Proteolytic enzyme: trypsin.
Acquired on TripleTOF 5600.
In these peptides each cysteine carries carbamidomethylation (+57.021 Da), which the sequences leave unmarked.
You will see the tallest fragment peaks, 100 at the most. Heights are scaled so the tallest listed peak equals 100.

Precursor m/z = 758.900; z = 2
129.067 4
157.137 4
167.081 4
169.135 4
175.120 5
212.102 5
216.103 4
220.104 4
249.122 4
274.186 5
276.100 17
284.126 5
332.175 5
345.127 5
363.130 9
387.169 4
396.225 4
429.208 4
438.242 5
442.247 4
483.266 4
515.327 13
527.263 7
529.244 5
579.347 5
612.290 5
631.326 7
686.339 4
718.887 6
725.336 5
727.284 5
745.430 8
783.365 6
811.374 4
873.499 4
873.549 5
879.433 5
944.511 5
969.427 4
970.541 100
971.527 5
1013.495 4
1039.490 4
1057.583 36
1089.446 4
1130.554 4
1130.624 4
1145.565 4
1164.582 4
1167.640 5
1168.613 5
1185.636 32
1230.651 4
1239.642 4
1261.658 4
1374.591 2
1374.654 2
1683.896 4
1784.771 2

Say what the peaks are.
157.137,a2
175.120,y1
274.186,y2
276.100,internal M(+15.99)Q
363.130,internal M(+15.99)QS
396.225,b4-CH4SO
515.327,y5
527.263,internal PQMVA
529.244,b5-H2O
745.430,y7
873.499,y8
970.541,y9
1057.583,y10
1167.640,y11-H2O
1168.613,y11-NH3
1185.636,y11

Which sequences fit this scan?
ALM(+15.99)QSPQMVAAVVR - confident, 99%

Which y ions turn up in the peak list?
y1, y2, y5, y7, y8, y9, y10 and y11.

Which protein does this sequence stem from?
Junction plakoglobin (A0A8C2KXA4), residues 219 to 232 (other genes whose proteins hold it: 22).